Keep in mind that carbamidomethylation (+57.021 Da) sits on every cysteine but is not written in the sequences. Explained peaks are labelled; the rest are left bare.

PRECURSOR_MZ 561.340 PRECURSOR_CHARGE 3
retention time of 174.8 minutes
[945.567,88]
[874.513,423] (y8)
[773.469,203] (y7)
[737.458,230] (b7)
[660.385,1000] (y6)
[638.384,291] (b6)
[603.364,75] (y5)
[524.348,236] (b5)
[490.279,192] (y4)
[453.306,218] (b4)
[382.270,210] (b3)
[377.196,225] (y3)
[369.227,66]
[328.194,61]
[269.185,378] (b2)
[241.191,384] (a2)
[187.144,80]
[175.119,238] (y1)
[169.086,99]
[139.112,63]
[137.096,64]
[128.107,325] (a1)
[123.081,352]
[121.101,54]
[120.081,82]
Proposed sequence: (ac)-LLLAANVATLGLLMAR
How sure: probable, 85%
Calculated monoisotopic mass: 1680.9960 Da | Backbone bonds with an ion: 13 of 15 | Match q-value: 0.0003 | Protein: Neurochondrin (Ncdn, Q9Z0E0) | Location: 563-578

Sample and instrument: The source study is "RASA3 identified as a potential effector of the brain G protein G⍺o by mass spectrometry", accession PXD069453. Organism(s): Mus musculus. Conditions of this sample: material: whole brain lysate immunoprecipitate; treatment: anti-Gαo IP, GDP; dose: 100 µM nucleotide; extract: gel plug in-gel tryptic digest. Proteolytic enzyme: trypsin. Spectra from Q Exactive Plus.